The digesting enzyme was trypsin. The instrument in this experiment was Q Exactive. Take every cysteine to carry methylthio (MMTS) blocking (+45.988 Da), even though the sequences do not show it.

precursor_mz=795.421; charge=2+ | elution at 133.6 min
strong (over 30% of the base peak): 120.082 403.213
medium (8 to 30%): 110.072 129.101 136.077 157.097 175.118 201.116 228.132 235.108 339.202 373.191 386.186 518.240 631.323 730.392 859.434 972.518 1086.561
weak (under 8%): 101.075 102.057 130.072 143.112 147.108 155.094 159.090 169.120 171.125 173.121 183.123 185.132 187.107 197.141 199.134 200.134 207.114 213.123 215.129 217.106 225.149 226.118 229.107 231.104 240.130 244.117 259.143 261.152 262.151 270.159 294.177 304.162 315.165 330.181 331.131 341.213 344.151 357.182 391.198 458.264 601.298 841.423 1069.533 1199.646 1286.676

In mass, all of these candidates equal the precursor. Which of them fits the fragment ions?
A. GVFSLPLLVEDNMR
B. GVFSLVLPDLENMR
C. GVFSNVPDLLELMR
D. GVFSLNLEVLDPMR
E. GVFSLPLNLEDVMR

Selected: D, GVFSLNLEVLDPMR.

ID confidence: 99%
Labelled peaks: 175.118 = y1 | 403.213 = y3 | 518.240 = y4 | 631.323 = y5 | 730.392 = y6 | 859.434 = y7 | 972.518 = y8 | 1086.561 = y9 | 1199.646 = y10 | 1286.676 = y11 | 157.097 = b2 | 304.162 = b3 | 391.198 = b4 | 386.186 = y3-NH3 | 841.423 = y7-H2O | 1069.533 = y9-NH3 | 373.191 = b4-H2O | 601.298 = b6-NH3 | 129.101 = a2 | 207.114 = internal FS-CO | 228.132 = internal LN | 235.108 = internal FS | 315.165 = internal SLN | 120.082 = immonium F